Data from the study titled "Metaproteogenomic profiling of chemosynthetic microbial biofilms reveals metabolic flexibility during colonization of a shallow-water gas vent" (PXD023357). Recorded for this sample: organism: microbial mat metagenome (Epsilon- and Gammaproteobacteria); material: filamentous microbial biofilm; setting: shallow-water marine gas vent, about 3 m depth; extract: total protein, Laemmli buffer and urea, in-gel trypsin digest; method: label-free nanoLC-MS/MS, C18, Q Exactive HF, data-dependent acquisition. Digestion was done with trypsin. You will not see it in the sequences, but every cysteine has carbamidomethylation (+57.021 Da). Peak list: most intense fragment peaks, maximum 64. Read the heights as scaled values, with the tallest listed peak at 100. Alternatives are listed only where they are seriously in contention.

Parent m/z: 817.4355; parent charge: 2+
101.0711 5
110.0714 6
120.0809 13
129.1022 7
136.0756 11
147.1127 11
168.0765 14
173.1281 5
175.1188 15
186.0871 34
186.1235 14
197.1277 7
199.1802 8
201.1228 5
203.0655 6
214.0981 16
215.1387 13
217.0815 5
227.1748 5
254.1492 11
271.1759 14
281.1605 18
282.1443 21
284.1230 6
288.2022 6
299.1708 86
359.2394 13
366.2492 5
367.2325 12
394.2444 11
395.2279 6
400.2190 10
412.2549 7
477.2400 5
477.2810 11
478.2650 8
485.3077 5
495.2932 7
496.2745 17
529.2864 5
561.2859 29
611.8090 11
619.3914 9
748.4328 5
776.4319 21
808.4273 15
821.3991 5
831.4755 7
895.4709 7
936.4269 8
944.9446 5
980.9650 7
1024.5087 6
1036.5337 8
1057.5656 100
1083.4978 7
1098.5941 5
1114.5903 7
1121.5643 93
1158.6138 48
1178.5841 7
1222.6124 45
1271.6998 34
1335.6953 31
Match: QGIITPEM[Oxidation]EFIAIR
Chance of being right: 50%
Runners-up: QGIITPEM[Oxidation]EFIALR (prob. 50%)
Observed mass: 1632.856 Da
Explained peaks (top candidate):
101.0711 5 a1
110.0714 6 ?
120.0809 13 immonium F
129.1022 7 ?
136.0756 11 ?
147.1127 11 ?
168.0765 14 b2-18
173.1281 5 ?
175.1188 15 y1
186.0871 34 b2
186.1235 14 ?
197.1277 7 internal-IT-18
199.1802 8 internal-II-28
201.1228 5 ?
203.0655 6 ?
214.0981 16 ?
215.1387 13 internal-IT
217.0815 5 ?
227.1748 5 internal-II
254.1492 11 ?
271.1759 14 a3
281.1605 18 b3-18
282.1443 21 b3-17
284.1230 6 ?
288.2022 6 y2
299.1708 86 b3
359.2394 13 y3
366.2492 5 ?
367.2325 12 ?
394.2444 11 b4-18
395.2279 6 b4-17
400.2190 10 ?
412.2549 7 b4
477.2400 5 ?
477.2810 11 ?
478.2650 8 ?
485.3077 5 ?
495.2932 7 b5-18
496.2745 17 b5-17
529.2864 5 y9-64(2+)
561.2859 29 y9(2+)
611.8090 11 y10(2+)
619.3914 9 y5
748.4328 5 y6
776.4319 21 ?
808.4273 15 p-18(2+)
821.3991 5 ?
831.4755 7 y7-64
895.4709 7 y7
936.4269 8 ?
944.9446 5 ?
980.9650 7 ?
1024.5087 6 y8
1036.5337 8 ?
1057.5656 100 y9-64
1083.4978 7 ?
1098.5941 5 ?
1114.5903 7 ?
1121.5643 93 y9
1158.6138 48 y10-64
1178.5841 7 ?
1222.6124 45 y10
1271.6998 34 y11-64
1335.6953 31 y11